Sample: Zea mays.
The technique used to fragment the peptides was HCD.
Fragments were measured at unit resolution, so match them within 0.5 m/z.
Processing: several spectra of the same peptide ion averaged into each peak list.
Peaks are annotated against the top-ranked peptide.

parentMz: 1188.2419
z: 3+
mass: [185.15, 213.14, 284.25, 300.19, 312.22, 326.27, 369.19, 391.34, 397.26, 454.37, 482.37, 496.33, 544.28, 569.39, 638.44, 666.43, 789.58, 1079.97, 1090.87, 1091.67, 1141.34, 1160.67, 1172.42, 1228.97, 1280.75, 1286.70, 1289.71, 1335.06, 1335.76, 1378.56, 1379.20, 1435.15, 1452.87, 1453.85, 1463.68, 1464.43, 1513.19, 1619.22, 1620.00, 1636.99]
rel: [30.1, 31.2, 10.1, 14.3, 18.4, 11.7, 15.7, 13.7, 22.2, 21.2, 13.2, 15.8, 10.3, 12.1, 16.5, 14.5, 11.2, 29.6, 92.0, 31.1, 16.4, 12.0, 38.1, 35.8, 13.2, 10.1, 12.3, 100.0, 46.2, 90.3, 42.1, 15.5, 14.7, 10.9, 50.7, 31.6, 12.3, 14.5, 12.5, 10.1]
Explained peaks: 391.34 y3, 789.58 y6, 1160.67 y9, 1289.71 y10, 1452.87 y11, 1636.99 y13, 666.43 y16^3, 1090.87 y18^2, 1172.42 y19^2, 1228.97 y20^2, 1335.06 y22^2, 1463.68 y25^2, 1619.22 y28^2, 638.44 b7, 1378.56 y23^2 or b26-H2O^2, 1435.15 y24^2 or b27-H2O^2, 1513.19 y26^2 or b28-H2O^2, 1453.85 y11 isotope
Match: AAPSPDVGISPDLYPSEDDLAYEEEILREPFK
Conf.: 90%
PTMs: none | Chemical formula: C160H240N36O56 | Calculated mass: 3561.7039 Da | Matched intensity: 55% | Backbone bonds with an ion: 13 of 31 | Stretches of unproven order: A1-S4, P5-V7, G8-S10, P11-D12, P15-S16, E17-D19, L20-A21, E24-I26, L27-E29, P30-K32